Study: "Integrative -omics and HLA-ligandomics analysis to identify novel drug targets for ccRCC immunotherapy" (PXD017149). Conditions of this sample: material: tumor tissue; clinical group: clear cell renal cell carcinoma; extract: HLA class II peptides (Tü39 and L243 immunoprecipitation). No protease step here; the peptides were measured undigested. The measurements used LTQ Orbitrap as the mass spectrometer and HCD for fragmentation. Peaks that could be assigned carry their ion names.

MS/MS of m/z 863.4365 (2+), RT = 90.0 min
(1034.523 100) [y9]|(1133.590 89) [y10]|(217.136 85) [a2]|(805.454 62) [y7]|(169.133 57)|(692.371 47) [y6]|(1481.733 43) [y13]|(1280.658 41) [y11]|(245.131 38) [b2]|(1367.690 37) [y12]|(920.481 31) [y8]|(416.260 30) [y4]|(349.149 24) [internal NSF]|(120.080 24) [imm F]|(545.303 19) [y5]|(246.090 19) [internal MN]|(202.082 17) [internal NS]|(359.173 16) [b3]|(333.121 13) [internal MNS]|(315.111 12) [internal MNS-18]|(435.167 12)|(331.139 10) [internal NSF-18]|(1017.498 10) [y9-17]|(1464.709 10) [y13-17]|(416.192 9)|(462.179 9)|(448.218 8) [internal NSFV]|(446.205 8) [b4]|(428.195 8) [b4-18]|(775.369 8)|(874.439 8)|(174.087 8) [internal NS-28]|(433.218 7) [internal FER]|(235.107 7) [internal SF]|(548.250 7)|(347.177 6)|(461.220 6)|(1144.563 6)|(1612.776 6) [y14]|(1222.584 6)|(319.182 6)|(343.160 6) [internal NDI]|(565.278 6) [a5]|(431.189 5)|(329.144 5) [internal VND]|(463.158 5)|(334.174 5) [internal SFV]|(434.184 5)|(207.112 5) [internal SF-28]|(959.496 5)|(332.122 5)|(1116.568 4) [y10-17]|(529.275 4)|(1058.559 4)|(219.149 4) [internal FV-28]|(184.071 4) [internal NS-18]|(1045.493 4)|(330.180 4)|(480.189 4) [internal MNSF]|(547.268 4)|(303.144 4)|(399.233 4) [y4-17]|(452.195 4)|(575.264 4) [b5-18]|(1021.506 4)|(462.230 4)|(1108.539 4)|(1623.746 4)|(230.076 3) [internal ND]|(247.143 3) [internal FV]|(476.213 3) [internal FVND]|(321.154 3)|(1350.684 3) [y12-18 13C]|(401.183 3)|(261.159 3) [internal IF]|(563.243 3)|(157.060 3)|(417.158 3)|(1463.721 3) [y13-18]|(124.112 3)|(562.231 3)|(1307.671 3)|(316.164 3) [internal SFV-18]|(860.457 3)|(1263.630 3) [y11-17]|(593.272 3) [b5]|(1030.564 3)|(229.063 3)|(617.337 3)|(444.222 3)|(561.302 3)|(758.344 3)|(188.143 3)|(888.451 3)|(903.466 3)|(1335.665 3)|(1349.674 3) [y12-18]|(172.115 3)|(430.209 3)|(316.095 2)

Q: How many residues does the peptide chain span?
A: Its length is 15 residues.

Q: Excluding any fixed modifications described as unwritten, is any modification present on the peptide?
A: No modification to report.

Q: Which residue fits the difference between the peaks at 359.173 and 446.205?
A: The observed gap, 87.032, agrees with the residue mass of serine (S), 87.032.

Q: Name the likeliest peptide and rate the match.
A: IMNSFVNDIFERIAG (99%)

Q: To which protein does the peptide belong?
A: Histone H2B type 1-D (H2BC5, P58876), residues 62 to 76; number of other genes with the same peptide: 11.

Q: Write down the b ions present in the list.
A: b2, b3, b4 and b5.

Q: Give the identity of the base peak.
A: m/z 1034.523 represents y9, namely the last 9 residues (NDIFERIAG), charge 1+.

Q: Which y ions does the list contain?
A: y4, y5, y6, y7, y8, y9, y10, y11, y12, y13 and y14.